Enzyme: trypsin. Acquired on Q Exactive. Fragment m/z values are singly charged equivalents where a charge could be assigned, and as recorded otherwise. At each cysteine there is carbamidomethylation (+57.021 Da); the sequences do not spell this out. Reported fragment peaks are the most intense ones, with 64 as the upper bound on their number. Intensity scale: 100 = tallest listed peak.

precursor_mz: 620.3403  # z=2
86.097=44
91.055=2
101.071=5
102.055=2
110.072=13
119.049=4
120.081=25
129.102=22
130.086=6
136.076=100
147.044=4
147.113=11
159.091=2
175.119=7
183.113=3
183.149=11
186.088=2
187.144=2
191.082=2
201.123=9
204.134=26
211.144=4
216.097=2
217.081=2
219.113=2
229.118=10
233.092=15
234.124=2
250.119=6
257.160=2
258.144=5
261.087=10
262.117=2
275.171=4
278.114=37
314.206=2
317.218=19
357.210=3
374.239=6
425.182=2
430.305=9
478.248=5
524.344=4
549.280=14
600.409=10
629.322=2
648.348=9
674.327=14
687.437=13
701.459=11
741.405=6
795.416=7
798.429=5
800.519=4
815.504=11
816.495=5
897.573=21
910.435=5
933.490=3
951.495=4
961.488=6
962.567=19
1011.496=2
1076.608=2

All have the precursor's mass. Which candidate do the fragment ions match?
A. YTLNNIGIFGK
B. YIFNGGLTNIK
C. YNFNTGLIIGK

C = YNFNTGLIIGK. Per candidate, the matched b and y ions number 3 for A, 3 for B and 11 for C.

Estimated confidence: 99%
Annotation: 136.076: immonium Y, 86.097: immonium L/I, 278.114: b2, 204.134: y2, 120.081: immonium F, 129.102: y1-H2O, 962.567: y9, 317.218: y3, 815.504: y8, 701.459: y7, 147.113: y1, 261.087: b2-NH3, 600.409: y6, 430.305: y4, 250.119: a2, 130.086: y1-NH3, 262.117: int NF, 216.097: int NT, 234.124: int NF-CO, 1076.608: y10, 425.182: b3